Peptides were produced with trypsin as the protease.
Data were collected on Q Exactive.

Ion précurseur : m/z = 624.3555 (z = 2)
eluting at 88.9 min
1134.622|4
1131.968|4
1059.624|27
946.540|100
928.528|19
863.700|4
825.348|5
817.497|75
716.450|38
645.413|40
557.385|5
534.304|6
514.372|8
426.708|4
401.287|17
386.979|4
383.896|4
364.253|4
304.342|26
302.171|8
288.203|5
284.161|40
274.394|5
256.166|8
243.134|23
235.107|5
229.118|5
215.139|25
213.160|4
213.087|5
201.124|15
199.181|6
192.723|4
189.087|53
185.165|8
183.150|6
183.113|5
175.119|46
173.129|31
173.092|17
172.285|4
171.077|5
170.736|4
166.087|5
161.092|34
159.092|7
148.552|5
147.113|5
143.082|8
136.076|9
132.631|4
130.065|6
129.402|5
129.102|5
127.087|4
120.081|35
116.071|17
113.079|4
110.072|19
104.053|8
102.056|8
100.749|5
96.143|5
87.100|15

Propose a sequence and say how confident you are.
TSIETAMLLLR (prob. 99%)

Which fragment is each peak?
175.12 = y1, 288.20 = y2, 401.29 = y3, 514.37 = y4, 645.41 = y5, 716.45 = y6, 817.50 = y7, 946.54 = y8, 1059.62 = y9, 189.09 = b2, 302.17 = b3, 928.53 = y8-H2O, 171.08 = b2-H2O, 284.16 = b3-H2O, 161.09 = a2, 173.09 = int(TA), 173.13 = int(SI-CO), 183.11 = int(SI-H2O), 201.12 = int(SI), 215.14 = int(IE-CO), 243.13 = int(IE), 102.06 = imm. E, 104.05 = imm. M